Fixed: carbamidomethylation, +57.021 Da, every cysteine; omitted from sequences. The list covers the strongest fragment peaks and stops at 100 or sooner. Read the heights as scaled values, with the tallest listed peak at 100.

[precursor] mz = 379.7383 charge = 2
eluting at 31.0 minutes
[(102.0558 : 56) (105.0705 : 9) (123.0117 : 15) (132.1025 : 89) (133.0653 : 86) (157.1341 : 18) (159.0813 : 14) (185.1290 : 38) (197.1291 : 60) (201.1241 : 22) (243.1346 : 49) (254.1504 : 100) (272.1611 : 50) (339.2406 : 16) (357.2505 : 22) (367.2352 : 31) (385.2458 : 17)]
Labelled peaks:
| m/z | ion |
|---|---|
| 132.1025 | y1 |
| 185.1290 | b2 |
| 272.1611 | b3 |
| 385.2458 | b4 |
| 243.1346 | y2-H2O |
| 254.1504 | b3-H2O |
| 367.2352 | b4-H2O |
| 157.1341 | a2 |
| 357.2505 | a4 |
| 201.1241 | internal SL |
| 102.0558 | immonium E |
Top hit: LASLIEI
Probability: 95%
Formula: C35H63N7O11
Calculated mass: 757.4586 Da
Mass error: +4.6 ppm
Neutral mass: 757.462 Da

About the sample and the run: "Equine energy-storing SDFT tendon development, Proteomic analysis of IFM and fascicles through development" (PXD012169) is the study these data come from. This one is from Equus caballus. Recorded for this sample: material: superficial digital flexor tendon interfascicular matrix. Digestion: trypsin. The data come from Q Exactive.